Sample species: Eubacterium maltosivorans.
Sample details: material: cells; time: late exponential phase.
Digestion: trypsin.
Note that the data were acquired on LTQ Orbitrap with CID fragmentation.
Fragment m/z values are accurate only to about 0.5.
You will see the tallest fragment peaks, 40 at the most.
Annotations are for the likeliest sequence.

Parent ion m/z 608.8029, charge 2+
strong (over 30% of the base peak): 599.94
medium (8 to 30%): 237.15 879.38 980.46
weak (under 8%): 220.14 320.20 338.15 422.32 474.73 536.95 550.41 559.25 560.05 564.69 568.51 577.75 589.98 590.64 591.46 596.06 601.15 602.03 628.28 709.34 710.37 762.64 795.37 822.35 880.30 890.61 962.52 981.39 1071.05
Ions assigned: 220.14 = b2-NH3+ | 237.15 = b2+ | 320.20 = b3-H2O+ | 338.15 = b3+ | 422.32 = y3+ | 550.41 = y10-H2O++ | 559.25 = y10++ | 599.94 = parent-H2O++ | 709.34 = y6+ | 710.37 = y6+ isotope | 795.37 = b8+ | 822.35 = y7+ | 879.38 = y8+ | 880.30 = y8+ isotope | 962.52 = y9-H2O+ | 980.46 = y9+ | 981.39 = y9+ isotope
Best match: VHTGLTADC(pam)TK (confidence 0.99)
Mods: propionamide on C9
Formula: C50H85N15O18S
Error: -0.4 ppm
Bonds covered: 6 of 10
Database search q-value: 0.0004
Source protein: Electron transfer flavoprotein subunit alpha/FixB family protein (CPZ25_015220, A0A4P9CCM2)
Taxon: Eubacterium maltosivorans